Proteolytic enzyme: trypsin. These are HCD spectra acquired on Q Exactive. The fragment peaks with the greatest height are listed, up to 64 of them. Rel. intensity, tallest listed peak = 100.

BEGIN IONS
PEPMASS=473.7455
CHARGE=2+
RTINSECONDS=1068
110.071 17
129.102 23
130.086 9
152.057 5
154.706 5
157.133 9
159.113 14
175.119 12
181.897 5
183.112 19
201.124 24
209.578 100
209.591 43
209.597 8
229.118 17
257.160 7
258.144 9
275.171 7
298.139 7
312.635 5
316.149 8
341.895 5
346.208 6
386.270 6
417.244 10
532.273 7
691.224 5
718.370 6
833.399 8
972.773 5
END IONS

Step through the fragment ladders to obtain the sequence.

The precursor, m/z 473.7455 with charge state 2+, has neutral mass 945.476 Da.

Reading from the C-terminal end, the y series starts at water plus a proton (19.018):
y2 275.171: +256.153 = a gap (could be K + Q, in either order)
y3 346.208: +71.037 = A
y4 417.244: +71.036 = A
y5 532.273: +115.029 = D
y 718.370: +186.097 = a gap (could be W, or S + V, in either order)
y 833.399: +115.029 = D
MH+ minus the last y ion: 113.08 = L/I

Reading the b ions from the N-terminus, with a proton (1.007) as the start:
b2 229.118: +228.111 = a gap (could be D + L/I, or E + V, or M + P, in either order)
b3 316.149: +87.031 = S

b 316.149 plus y 532.273 differs from the neutral mass plus two protons by 99.07 = V

These steps get as far as LDSVDAA{256.153}, leaving the gaps open. Read L as L or I.

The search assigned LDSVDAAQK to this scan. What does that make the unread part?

256.153 Da is QK, whose residues add up to 256.154.
Total: 945.477 Da calculated, 945.476 Da from the precursor.

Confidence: 99%
Peak labels: a2 (201.124), y1-H2O (129.102), b2 (229.118), y4 (417.244), y2-NH3 (258.144), y1-NH3 (130.086), y8 (833.399), b3 (316.149), y2-H2O (257.160), y2 (275.171), y5 (532.273), b3-H2O (298.139), y7 (718.370), y3 (346.208)